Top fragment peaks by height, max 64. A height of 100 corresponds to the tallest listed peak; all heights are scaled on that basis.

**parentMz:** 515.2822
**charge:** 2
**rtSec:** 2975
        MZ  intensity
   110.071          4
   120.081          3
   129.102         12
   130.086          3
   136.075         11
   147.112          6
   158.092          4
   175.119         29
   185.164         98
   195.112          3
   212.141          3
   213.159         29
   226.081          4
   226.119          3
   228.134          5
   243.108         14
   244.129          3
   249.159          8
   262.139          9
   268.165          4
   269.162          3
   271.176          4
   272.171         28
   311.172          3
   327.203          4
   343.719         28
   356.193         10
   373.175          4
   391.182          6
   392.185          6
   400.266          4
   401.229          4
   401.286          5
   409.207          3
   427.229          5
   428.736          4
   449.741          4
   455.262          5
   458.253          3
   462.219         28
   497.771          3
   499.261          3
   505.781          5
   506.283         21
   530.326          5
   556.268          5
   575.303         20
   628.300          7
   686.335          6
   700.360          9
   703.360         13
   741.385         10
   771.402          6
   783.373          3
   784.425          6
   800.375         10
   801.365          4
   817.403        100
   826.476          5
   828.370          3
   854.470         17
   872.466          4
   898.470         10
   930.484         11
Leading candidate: VINQIAES[Formyl]K
Confidence: fairly high, 90%
Theoretical neutral mass: 1028.5502 Da
Mass error: -0.4 ppm
Bond coverage: 8 of 8
Source protein: Large ribosomal subunit protein uL10 (rplJ, C0DBQ7)
Location: 152-160
Taxon: [Clostridium] asparagiforme
Order taken from the database: none
Explained peaks:
129.102 y(1)-H2O+
130.086 y(1)-NH3+
147.112 y(1)+
185.164 a(2)+
213.159 b(2)+
228.134 int IN
243.108 int NQ
244.129 y(2)-H2O+
262.139 y(2)+
327.203 b(3)+
356.193 int INQ
373.175 y(3)-H2O+
391.182 y(3)+
409.207 y(7)++
427.229 int NQIA
455.262 b(4)+
462.219 y(4)+
575.303 y(5)+
686.335 y(6)-NH3+
703.360 y(6)+
800.375 y(7)-NH3+
817.403 y(7)+
930.484 y(8)+

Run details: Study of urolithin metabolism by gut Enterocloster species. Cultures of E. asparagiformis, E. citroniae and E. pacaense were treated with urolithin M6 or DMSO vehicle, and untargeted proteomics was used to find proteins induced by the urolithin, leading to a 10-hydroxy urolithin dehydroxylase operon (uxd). Sample details: material: cell lysate; treatment: vehicle (DMSO); time: 4 h. For digestion, trypsin was used. Acquired on Orbitrap Fusion.